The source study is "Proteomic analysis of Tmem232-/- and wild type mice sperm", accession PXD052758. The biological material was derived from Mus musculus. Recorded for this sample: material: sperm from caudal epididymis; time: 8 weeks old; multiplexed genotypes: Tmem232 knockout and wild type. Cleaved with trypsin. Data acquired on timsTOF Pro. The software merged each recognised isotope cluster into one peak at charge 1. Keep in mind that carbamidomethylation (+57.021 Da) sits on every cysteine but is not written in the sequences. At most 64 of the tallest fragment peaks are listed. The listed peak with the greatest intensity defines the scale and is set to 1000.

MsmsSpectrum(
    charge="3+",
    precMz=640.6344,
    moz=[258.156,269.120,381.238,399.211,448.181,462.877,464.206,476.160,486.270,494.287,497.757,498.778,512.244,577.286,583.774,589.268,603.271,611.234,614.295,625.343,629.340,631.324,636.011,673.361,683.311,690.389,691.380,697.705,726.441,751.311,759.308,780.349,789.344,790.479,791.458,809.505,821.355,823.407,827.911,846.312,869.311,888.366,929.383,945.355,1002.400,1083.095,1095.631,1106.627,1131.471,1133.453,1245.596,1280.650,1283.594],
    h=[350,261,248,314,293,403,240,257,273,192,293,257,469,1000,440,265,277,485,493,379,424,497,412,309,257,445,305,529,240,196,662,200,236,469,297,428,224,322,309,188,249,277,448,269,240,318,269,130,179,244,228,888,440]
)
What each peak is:
464.206,y4
577.286,y5
690.389,y6
759.308,b6
888.366,b7
1131.471,b9
673.361,y6-NH3
Candidate: HEFVDMEGWVLLSSDR
Probability correct: 0.90
Mods: none
Monoisotopic mass: 1918.8883 Da
Error: -3.6 ppm
Share of listed intensity explained: 17%
Bonds covered: 6 of 15
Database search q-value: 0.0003
From protein: Laminin subunit alpha-5 (Lama5, Q61001)
Location: 1650-1665
Residues the ladder does not order: H1-M6, G8-W9, S13-R16